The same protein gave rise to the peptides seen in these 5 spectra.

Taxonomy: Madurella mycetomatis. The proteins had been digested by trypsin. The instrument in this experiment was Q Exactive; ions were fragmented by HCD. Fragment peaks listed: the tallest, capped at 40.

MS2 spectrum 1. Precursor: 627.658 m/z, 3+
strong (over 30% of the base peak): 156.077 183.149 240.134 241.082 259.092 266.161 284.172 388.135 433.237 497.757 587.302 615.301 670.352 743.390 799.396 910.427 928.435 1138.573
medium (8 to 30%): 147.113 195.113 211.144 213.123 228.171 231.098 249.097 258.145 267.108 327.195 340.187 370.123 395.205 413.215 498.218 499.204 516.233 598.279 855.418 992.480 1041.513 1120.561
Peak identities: y1 = 147.113, PI-28 internal = 183.149, PI internal = 211.144, VK internal = 228.171, EE-28 internal = 231.098, b2-18 = 240.134, EE-18 internal = 241.082, EH-18 internal = 249.097, b2 = 258.145, EE internal = 259.092, y2-18 = 266.161, EH internal = 267.108, y2 = 284.172, PIE internal = 340.187, EEE-18 internal = 370.123, EEE internal = 388.135, y3-18 = 395.205, y3 = 413.215, b4-18 = 498.218, b4-17 = 499.204, b4 = 516.233, a5 = 587.302, b5-17 = 598.279, b5 = 615.301, y6 = 670.352, b6 = 743.390, y7 = 799.396, y8-18 = 910.427, y8 = 928.435, y9 = 1041.513, y10-18 = 1120.561, y10 = 1138.573
Peptide call: KEEEVKPIEEGSLEHK 99%

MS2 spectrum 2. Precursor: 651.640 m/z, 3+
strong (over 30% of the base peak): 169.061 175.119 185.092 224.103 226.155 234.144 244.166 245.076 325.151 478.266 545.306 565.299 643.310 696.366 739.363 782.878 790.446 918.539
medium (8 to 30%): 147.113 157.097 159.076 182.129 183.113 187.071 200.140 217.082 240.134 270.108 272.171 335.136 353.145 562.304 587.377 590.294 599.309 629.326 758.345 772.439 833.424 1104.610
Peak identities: y1 = 147.113, SP-28 internal = 157.097, a2 = 159.076, b2-18 = 169.061, SP internal = 185.092, b2 = 187.071, DE-28 internal = 217.082, KP internal = 226.155, y2 = 234.144, DE internal = 245.076, b3-18 = 270.108, y4 = 478.266, y5 = 565.299, y13(2+) = 739.363, y7-18 = 772.439, y14(2+) = 782.878, y7 = 790.446, y8 = 918.539, y10 = 1104.610
Peptide call: EGTTSDEEGEKPKSPFSK 99%

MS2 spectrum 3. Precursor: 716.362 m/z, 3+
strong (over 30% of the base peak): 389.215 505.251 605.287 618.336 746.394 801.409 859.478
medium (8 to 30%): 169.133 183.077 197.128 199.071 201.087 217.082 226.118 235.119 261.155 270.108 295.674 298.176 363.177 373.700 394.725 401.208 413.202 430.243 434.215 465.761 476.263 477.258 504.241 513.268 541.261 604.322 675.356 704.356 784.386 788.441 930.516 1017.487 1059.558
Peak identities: PV-28 internal = 169.133, AE-18 internal = 183.077, PV internal = 197.128, SE-18 internal = 199.071, AE internal = 201.087, SE internal = 217.082, PH internal = 235.119, y2 = 261.155, PVT internal = 298.176, APHG internal = 363.177, b8(2+) = 373.700, y4 = 389.215, y8(2+) = 401.208, SEPV internal = 413.202, b9(2+) = 430.243, b5 = 434.215, b10(2+) = 465.761, PHGAI internal = 476.263, a6 = 477.258, y5 = 504.241, b6 = 505.251, PVTDGA internal = 541.261, PHGAIQ internal = 604.322, y6 = 605.287, b7 = 618.336, y7 = 704.356, b8 = 746.394, y8-17 = 784.386, y8 = 801.409, b9 = 859.478, b10 = 930.516, y10 = 1017.487, b11 = 1059.558
Peptide call: AAPHGAIQLAEASEPVTDGANK 99%

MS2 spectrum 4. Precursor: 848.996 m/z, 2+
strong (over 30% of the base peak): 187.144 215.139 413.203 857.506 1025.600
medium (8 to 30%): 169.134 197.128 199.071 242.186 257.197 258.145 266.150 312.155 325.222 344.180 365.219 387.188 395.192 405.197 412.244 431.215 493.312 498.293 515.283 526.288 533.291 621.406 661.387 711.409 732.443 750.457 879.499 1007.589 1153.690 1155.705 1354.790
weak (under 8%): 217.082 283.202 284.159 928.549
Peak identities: a2 = 187.144, b2-18 = 197.128, ES-18 internal = 199.071, b2 = 215.139, ES internal = 217.082, LK internal = 242.186, KK internal = 257.197, y2-18 = 258.145, PAP internal = 266.150, PVK internal = 325.222, b3 = 344.180, PAPV internal = 365.219, y3-18 = 387.188, y3 = 405.197, b4-18 = 413.203, b4 = 431.215, PAPVK internal = 493.312, y4-18 = 515.283, b5-18 = 526.288, y4 = 533.291, PAPVKK internal = 621.406, y5 = 661.387, y7 = 857.506, y8 = 928.549, y9-18 = 1007.589, y9 = 1025.600, y10 = 1153.690
Peptide call: TLESLKPAPVKKEEK 99%

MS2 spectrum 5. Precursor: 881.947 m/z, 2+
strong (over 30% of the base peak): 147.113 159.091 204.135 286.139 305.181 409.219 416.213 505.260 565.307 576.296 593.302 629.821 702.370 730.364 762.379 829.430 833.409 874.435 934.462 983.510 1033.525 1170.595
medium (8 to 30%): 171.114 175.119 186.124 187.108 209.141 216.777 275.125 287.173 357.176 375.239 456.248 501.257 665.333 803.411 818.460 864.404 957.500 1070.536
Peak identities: y1 = 147.113, imm(W) = 159.091, b2 = 171.114, y2-18 = 186.124, y2-17 = 187.108, y2 = 204.135, HH internal = 275.125, b3 = 286.139, y3-18 = 287.173, y3 = 305.181, ADVA internal = 357.176, HVTA internal = 409.219, y4-18 = 416.213, b5 = 456.248, b10(2+) = 501.257, y5 = 505.260, a6 = 565.307, y6 = 576.296, b6 = 593.302, b12(2+) = 629.821, b13(2+) = 665.333, a7 = 702.370, b7 = 730.364, y7 = 762.379, b8 = 829.430, y8 = 833.409, y9 = 934.462, b10-18 = 983.510, y10 = 1033.525, y11 = 1170.595
Peptide call: VADVAHHVTAWAAETGK 99%

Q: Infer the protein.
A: PH domain-containing protein (MMYC01_201782, A0A175VVQ1).

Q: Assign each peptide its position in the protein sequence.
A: KEEEVKPIEEGSLEHK (79-94), VADVAHHVTAWAAETGK (131-147), AAPHGAIQLAEASEPVTDGANK (159-180), TLESLKPAPVKKEEK (230-244), EGTTSDEEGEKPKSPFSK (499-516).

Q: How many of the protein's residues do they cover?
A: 15%, that is 88 of 589 residues.